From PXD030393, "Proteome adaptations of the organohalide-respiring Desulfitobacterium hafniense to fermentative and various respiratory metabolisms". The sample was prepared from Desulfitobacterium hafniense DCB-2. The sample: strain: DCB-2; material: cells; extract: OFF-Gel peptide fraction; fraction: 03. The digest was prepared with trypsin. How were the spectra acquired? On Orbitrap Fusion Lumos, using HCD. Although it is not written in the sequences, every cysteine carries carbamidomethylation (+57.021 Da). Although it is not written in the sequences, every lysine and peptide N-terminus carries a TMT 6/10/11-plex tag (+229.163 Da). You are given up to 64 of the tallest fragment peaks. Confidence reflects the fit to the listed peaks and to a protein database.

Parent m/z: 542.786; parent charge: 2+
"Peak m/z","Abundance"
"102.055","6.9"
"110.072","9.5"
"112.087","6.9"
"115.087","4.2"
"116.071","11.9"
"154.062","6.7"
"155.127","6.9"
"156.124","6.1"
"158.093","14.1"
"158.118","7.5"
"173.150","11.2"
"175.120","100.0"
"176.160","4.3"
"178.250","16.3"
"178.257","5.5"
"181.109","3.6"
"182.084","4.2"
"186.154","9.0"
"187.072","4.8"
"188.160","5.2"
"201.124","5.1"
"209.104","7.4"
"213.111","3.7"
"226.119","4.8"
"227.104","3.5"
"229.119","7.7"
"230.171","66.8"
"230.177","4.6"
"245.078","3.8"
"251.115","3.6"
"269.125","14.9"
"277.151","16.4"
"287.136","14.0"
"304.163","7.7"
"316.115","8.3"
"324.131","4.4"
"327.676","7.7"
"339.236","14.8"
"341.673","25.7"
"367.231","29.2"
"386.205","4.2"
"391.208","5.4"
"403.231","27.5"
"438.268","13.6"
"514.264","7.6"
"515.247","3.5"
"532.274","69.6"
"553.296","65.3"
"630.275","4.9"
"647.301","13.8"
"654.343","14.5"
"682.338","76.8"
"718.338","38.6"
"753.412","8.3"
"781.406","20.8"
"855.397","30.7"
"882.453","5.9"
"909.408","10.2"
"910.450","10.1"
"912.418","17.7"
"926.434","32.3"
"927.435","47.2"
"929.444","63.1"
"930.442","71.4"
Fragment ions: 102.055 = imm E, 110.072 = imm H, 112.087 = imm R-NH3, 158.093 = y(1)-NH3, 175.120 = y(1), 187.072 = internal-AD, 201.124 = internal-EV-CO, 229.119 = internal-EV, 230.171 = intact tag, 245.078 = internal-DE, 287.136 = y(2)-NH3, 304.163 = y(2), 316.115 = internal-ADE, 339.236 = a(1), 341.673 = b(4)++, 367.231 = b(1), 386.205 = y(3)-NH3, 391.208 = b(5)++, 403.231 = y(3), 438.268 = b(2), 514.264 = y(4)-H2O, 515.247 = y(4)-NH3, 532.274 = y(4), 553.296 = b(3), 630.275 = y(5)-NH3, 647.301 = y(5), 654.343 = a(4), 682.338 = b(4), 718.338 = y(6), 753.412 = a(5), 781.406 = b(5), 882.453 = a(6), 910.450 = b(6)
Candidate sequences:
#1 HADEVER, 0.99
Modifications: only the fixed ones | Formula: C42[13C]4H74N13[15N]O16 | Theoretical neutral mass: 1083.5512 Da | Cleavages seen: 6 of 6 | Taxon: Desulfitobacterium hafniense | Measured neutral mass: 1083.557 Da